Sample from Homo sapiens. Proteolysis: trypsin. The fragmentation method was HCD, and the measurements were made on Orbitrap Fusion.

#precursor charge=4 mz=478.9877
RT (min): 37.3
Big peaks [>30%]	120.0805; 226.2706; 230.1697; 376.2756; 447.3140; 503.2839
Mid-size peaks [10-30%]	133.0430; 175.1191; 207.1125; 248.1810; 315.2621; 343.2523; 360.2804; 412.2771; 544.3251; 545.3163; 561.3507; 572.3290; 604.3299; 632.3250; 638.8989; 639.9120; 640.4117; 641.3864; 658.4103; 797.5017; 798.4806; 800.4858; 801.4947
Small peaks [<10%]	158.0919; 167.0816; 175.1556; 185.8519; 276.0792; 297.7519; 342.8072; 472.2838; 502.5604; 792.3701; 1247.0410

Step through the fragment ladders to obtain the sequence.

The precursor has m/z 478.9877 and charge 4+, which gives a neutral mass of 1911.922 Da.

y ions, from the C-terminus, starting at water plus a proton (19.018):
y1 376.2756: +357.2578 = K(+229.16)
y2 447.3140: +71.0384 = A
y3 561.3507: +114.0367 = N
y4 658.4103: +97.0596 = P
Mass difference, last y ion to MH+: 1254.52 = a gap of unknown composition

The b series is read from the N-terminus and starts from a proton (1.007):
b1 343.2523: +342.2450 = L/I with the terminal +229.16
b2 503.2839: +160.0316 = C(+57.02)
b3 632.3250: +129.0411 = E
b4 792.3701: +160.0451 = C(+57.02)

Joining the ladders at b 792.3701 and y 658.4103: 463.16 = a gap of unknown composition

Sequence with mass gaps: (tmt)-LC(cam)EC(cam)[gap 463.16]PNAK(tmt). I and L are not distinguished.

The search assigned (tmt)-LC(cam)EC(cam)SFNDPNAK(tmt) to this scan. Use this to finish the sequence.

SFND weighs 463.170, for the gap of 463.16.
The whole peptide comes to 1911.922 Da, against 1911.922 measured.

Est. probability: 0.99
Ion assignments: whole tag (230.1697), imm. F (120.0805), y1 (376.2756), b2 (503.2839), y2 (447.3140), b1 (343.2523), b3 (632.3250), imm. C(cam) (133.0430), y4 (658.4103), y3-NH3 (544.3251), a3 (604.3299), y3 (561.3507), a1 (315.2621), y4-NH3 (641.3864), b4 (792.3701)